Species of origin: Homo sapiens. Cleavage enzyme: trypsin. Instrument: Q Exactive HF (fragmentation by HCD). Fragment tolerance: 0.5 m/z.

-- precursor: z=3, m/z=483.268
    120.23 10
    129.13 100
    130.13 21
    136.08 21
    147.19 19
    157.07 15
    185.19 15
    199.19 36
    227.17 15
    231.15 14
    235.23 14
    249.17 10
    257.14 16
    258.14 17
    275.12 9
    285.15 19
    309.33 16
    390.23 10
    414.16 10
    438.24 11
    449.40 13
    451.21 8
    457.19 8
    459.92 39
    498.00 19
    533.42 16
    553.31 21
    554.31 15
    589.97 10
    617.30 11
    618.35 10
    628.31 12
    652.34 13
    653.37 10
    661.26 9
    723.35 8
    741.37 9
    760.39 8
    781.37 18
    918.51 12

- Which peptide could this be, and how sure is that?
  - GVILFHETLYQK (very high, 99%)

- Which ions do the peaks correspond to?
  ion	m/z
a2 or y1-H2O	129.13
immonium Y	136.08
y1	147.19
b2	157.07
y2-H2O	257.14
y2-NH3	258.14
y2	275.12
y3	438.24
b8(2+)	449.40
y7(2+)	459.92
y8(2+)	533.42
y9(2+)	589.97
y5	652.34
y6	781.37
y7	918.51

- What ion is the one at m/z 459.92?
  Assignment for m/z 459.92: y7(2+), i.e. the last 7 residues (HETLYQK), charge 2+.